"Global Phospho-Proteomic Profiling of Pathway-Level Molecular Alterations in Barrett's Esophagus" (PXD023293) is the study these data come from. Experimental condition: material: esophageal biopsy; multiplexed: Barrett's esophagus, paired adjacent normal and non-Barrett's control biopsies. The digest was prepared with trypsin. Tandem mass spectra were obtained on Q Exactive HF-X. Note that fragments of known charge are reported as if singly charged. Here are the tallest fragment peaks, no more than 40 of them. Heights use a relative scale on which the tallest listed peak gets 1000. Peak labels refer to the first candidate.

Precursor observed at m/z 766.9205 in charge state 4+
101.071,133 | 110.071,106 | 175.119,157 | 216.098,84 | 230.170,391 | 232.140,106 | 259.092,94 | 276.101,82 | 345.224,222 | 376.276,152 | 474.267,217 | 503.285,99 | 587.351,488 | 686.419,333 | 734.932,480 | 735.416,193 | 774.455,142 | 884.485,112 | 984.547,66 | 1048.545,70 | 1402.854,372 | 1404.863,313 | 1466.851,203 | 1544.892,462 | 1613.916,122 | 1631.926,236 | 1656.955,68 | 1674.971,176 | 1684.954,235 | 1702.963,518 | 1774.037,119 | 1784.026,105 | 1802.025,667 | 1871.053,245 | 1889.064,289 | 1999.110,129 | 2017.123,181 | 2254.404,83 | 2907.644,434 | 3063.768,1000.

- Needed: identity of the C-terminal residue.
  Residue: arginine (R).

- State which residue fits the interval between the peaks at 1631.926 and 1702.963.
  Difference 71.037, in line with alanine (A) (residue mass 71.037).

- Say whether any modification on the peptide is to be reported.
  Yes, it is modified: a TMT 6/10/11-plex tag on K6, a TMT 6/10/11-plex tag on K7 and oxidation on M15.

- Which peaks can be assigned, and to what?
  1802.025 is b12; 1702.963 is b11; 587.351 is y5; 1544.892 is b9; 230.170 is intact tag; 686.419 is y6; 1889.064 is b13; 1871.053 is b13-18; 1631.926 is b10; 1684.954 is b11-18; 345.224 is y3; 474.267 is y4; 2017.123 is b14; 1674.971 is a11; 175.119 is y1; 101.071 is imm Q; 1999.110 is b14-18; 1613.916 is b10-18; 1774.037 is a12; 884.485 is y8-17; 232.140 is y2; 1784.026 is b12-18; 259.092 is b2; 216.098 is internal-SQ; 276.101 is internal-QM(ox); 1048.545 is y9; 984.547 is y9-64

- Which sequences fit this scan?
  EELIDK(tmt)K(tmt)TESAVSQM(ox)QSVIELGR - 99%

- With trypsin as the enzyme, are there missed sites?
  Yes: after K6 and K7 (2 in all).